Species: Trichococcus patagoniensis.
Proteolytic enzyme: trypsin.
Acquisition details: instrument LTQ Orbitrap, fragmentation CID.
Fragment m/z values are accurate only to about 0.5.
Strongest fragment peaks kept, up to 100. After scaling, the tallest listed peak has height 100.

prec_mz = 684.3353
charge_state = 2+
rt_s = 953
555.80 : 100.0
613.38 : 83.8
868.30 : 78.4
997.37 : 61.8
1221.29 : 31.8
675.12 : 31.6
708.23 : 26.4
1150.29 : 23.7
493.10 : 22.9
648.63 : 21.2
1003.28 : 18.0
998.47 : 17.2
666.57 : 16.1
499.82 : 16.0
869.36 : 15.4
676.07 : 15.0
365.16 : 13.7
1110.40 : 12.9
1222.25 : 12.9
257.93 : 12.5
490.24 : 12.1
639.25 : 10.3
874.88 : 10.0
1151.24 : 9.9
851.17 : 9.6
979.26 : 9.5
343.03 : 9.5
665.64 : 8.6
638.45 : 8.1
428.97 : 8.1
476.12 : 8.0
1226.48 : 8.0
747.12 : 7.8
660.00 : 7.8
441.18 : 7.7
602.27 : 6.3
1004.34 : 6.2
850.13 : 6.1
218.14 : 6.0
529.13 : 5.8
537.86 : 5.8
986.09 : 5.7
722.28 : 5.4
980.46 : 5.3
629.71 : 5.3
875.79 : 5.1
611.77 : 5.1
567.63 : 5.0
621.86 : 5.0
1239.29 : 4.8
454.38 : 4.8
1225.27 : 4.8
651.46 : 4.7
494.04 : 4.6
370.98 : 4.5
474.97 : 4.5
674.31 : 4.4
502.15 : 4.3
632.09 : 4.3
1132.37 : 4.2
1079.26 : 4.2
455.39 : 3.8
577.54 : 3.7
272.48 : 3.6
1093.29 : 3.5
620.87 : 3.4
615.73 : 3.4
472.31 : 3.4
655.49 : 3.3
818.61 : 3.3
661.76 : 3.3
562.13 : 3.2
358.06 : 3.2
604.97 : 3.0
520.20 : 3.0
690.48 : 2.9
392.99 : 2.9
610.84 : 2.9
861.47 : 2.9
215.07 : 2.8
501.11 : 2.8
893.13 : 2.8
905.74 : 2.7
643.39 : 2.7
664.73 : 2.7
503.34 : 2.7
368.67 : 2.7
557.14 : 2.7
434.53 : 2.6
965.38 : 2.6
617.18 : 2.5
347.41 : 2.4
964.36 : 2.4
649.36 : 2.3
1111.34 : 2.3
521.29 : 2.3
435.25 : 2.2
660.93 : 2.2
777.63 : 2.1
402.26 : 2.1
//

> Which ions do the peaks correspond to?
218.14: y2
257.93: b3
343.03: a4
365.16: y3
370.98: b4
476.12: y4-NH3
490.24: y8-H2O 2+
493.10: y4
494.04: y4 isotope
555.80: y9 2+
613.38: y10 2+
632.09: a6
648.63: y11 2+
675.12: prec-H2O 2+
708.23: y6
747.12: b7
851.17: y7-NH3
868.30: y7
869.36: y7 isotope
979.26: y8-H2O
980.46: y8-H2O isotope
997.37: y8
998.47: y8 isotope
1003.28: b9
1004.34: b9 isotope
1110.40: y9
1111.34: y9 isotope
1132.37: b10-H2O
1150.29: b10
1151.24: b10 isotope
1221.29: b11
1222.25: b11 isotope

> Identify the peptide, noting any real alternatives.
AADLEC(cam)SKQFAK
Confidence: very strong

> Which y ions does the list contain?
y2, y3, y4, y6, y7, y8, y9, y10 and y11.

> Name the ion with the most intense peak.
mz=555.80; ion=y9 2+; description=the last 9 residues (LECSKQFAK), charge 2+

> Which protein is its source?
Phosphoribosylamine--glycine ligase (purD, A0A2T5IIJ8), residues 97 to 108.

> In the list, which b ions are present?
b3, b4, b7, b9, b10 and b11.